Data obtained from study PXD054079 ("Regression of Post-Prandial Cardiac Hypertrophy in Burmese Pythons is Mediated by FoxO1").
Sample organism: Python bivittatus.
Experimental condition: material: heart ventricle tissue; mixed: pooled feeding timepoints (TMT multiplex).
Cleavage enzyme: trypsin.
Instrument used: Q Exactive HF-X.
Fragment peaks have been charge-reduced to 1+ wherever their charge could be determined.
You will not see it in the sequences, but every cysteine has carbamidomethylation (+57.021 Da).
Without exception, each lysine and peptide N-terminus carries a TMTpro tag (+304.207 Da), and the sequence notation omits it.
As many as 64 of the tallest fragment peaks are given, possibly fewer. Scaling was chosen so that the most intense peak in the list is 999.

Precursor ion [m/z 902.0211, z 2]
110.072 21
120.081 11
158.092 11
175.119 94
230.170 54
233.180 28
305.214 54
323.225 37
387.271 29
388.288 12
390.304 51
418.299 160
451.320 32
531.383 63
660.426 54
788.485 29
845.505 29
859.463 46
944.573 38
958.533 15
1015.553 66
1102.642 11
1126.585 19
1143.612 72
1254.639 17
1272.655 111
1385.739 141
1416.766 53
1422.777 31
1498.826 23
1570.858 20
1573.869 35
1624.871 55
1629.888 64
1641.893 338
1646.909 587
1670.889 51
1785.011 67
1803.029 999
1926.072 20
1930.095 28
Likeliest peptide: LIEQGVGTANELVR (confident)
Mods: only the fixed ones
Molecular formula: C72[13C]7H136N20[15N]2O25
Precursor error: +3.0 ppm
Intensity explained: 59%
Cleavages seen: 9 of 13
Source protein: Cytokine receptor-like factor 3 (CRLF3, A0A9F2N6W2)
Order not shown by the fragments: G7-T8, A9-E11, L12-V13
Annotation:
  158.092 y1-NH3
  175.119 y1
  305.214 intact tag
  387.271 y3
  390.304 a1
  418.299 b1
  531.383 b2
  660.426 b3
  788.485 b4
  845.505 b5
  859.463 y8
  944.573 b6
  958.533 y9
  1015.553 y10
  1102.642 b8
  1126.585 y11-NH3
  1143.612 y11
  1254.639 y12-H2O
  1272.655 y12
  1385.739 y13
  1416.766 b11
  1803.029 precursor